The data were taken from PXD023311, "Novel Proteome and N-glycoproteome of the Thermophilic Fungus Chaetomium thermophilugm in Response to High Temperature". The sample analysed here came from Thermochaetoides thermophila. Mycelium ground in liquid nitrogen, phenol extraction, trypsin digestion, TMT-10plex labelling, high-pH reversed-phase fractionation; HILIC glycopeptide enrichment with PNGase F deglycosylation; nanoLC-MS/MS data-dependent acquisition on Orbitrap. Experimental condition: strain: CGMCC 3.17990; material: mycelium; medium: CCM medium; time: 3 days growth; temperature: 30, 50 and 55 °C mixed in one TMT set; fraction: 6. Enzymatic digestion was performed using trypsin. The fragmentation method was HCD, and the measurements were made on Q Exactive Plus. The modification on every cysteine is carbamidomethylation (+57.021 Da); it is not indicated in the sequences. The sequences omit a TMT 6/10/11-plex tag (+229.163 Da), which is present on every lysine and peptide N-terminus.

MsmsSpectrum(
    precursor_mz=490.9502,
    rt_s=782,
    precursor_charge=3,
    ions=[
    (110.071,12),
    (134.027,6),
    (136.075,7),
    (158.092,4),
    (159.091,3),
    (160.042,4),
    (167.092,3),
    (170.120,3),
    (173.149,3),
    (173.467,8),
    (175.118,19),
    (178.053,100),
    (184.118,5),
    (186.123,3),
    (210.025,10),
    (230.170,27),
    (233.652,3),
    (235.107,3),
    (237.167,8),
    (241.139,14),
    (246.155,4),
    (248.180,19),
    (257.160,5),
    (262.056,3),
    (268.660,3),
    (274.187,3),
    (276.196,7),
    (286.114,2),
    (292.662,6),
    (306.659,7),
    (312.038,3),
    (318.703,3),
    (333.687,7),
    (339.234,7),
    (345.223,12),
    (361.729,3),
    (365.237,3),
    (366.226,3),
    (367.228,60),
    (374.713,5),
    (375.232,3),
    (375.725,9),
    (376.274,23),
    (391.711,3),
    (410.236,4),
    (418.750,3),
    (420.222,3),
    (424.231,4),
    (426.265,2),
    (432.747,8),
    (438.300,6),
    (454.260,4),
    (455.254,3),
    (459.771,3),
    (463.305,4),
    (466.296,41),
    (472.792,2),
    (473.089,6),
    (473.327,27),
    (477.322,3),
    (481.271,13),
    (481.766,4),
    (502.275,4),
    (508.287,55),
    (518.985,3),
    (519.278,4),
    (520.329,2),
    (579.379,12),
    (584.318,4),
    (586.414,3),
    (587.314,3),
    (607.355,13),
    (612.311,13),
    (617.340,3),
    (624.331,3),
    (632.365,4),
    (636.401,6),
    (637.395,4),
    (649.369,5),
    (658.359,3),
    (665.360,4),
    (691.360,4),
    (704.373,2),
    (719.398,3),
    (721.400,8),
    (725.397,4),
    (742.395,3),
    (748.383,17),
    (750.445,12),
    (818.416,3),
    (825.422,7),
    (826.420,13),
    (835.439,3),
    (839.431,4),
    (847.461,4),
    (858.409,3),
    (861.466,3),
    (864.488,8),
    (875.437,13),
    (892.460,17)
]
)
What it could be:
- HVIGNNVYAVR	secure
Modifications: only the fixed ones
Elemental formula: C63[13C]4H108N19[15N]O17
Precursor error: -1.2 ppm
Matched intensity: 46%
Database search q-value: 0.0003
Protein match: U4/U6.U5 small nuclear ribonucleoprotein 27kDa protein domain-containing protein (CTHT_0028280, G0S7I7)
Position in protein: 284-294
Taxon: Chaetomium thermophilum
Neutral mass: 1469.829 Da
Stretches of unproven order: none
Ions assigned:
| m/z | ion |
|---|---|
| 367.23 | b1 |
| 508.29 | y4 |
| 466.30 | b2 |
| 230.17 | tag ion |
| 175.12 | y1 |
| 892.46 | y8 |
| 875.44 | y8-17 |
| 607.36 | y5 |
| 110.07 | H immonium |
| 750.45 | b5 |
| 345.22 | y3 |
| 579.38 | b3 |
| 375.73 | b5(2+) |
| 864.49 | b6 |
| 721.40 | y6 |
| 432.75 | b6(2+) |
| 136.08 | Y immonium |
| 339.23 | a1 |
| 636.40 | b4 |
| 438.30 | a2 |
| 257.16 | y2-17 |
| 184.12 | b1(2+) |
| 847.46 | b6-17 |
| 424.23 | b6-17(2+) |
| 158.09 | y1-17 |
| 318.70 | b4(2+) |
| 818.42 | y7-17 |
| 233.65 | b2(2+) |
| 835.44 | y7 |
| 235.11 | int(YA) |
| 274.19 | y2 |
| 704.37 | y6-17 |
| 286.11 | int(GNN) |